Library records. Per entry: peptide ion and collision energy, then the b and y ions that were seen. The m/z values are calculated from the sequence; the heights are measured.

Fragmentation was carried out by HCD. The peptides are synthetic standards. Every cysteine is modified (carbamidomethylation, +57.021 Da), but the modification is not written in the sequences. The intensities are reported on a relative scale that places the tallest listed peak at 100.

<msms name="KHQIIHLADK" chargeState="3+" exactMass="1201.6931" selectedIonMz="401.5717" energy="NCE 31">
<mz>147.113 254.156 262.140 266.161 292.164 333.177 348.706 394.220 435.769 446.261 507.304 528.801 537.806 583.320 620.388 696.404 757.447 809.488 937.547</mz>
<intensity>88 8 74 20 54 90 14 18 8 100 30 24 86 80 16 34 8 34 18</intensity>
<label>"y1" "b4++" "y2" "b2" "y5++" "y3" "y6++" "b3" "b7++" "y4" "b4" "b9++" "y9++" "y5" "b5" "y6" "b6" "y7" "y8"</label>
</msms>

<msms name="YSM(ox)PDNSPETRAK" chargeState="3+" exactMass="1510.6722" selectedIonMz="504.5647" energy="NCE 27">
<mz>251.103 351.201 394.717 398.138 451.738 475.299 509.252 557.778 604.341 610.218 631.296 674.812 701.394 724.261 788.426 811.293 902.469 1017.496 1114.549</mz>
<intensity>10 17 3 8 5 6 3 100 5 1 36 36 22 5 3 2 3 1 3</intensity>
<label>"b2" "y6++" "y7++" "b3" "y8++" "y4" "y9++" "y10++" "y5" "b5" "y11++" "y12++" "y6" "b6" "y7" "b7" "y8" "y9" "y10"</label>
</msms>

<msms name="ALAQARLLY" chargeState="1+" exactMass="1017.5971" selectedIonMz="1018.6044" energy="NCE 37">
<mz>182.081 185.128 256.166 384.224 455.261 611.362 635.388 724.446 837.531</mz>
<intensity>14 92 60 41 30 100 13 24 13</intensity>
<label>"y1" "b2" "b3" "b4" "b5" "b6" "y5" "b7" "b8"</label>
</msms>